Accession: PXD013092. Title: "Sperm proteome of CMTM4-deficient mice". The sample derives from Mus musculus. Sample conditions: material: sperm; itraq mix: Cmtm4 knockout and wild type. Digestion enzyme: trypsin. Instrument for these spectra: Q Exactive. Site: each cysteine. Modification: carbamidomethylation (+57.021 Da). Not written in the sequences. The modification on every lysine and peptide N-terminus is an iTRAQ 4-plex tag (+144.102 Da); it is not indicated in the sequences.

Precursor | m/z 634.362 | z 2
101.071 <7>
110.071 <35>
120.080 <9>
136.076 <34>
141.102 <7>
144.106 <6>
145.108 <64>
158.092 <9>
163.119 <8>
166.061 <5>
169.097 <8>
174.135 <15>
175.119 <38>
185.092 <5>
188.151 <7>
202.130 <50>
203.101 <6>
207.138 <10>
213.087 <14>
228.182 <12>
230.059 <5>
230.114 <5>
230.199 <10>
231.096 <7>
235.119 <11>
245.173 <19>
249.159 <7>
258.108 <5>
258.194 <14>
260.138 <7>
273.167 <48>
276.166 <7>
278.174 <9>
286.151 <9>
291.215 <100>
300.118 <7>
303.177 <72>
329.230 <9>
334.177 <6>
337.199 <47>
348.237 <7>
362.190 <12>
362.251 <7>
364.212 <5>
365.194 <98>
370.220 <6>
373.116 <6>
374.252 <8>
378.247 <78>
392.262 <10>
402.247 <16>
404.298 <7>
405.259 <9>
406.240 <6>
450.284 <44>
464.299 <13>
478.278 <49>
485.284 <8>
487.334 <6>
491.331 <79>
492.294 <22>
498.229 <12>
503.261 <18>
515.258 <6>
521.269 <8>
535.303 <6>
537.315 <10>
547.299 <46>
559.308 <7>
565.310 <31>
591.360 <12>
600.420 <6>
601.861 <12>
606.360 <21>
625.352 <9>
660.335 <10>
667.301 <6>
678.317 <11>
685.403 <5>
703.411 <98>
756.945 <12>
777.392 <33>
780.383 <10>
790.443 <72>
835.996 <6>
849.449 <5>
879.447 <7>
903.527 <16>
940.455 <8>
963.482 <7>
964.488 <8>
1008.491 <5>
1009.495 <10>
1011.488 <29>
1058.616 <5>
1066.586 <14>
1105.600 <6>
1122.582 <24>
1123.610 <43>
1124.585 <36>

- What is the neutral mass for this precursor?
  Applying (m/z − 1.00728) × 2 yields 1266.709 Da.

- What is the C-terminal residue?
  K = lysine.

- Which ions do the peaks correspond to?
  291.215 [y1 +K], 378.247 [y2 +S], 491.331 [y3 +L], 606.360 [y4 +D], 703.411 [y5 +P], 790.443 [y6 +S], 903.527 [y7 +L], 1066.586 [y8 +Y], 202.130 [b1 +G], 365.194 [b2 +Y], 478.278 [b3 +L], 565.310 [b4 +S], 777.392 [b6 +PD], 685.403 [y5-H2O], 547.299 [b4-H2O], 174.135 [a1], 337.199 [a2], 450.284 [a3], 537.315 [a4], 625.352 [prec-H2O++], 185.092 [internal SP], 213.087 [internal PD], 300.118 [internal SPD], 136.076 [imm. Y], 145.108 [whole tag]

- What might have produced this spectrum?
  GYLSPDLSK (prob. 99%)

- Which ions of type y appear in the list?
  y1, y2, y3, y4, y5, y6, y7 and y8.

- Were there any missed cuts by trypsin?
  Count: 0.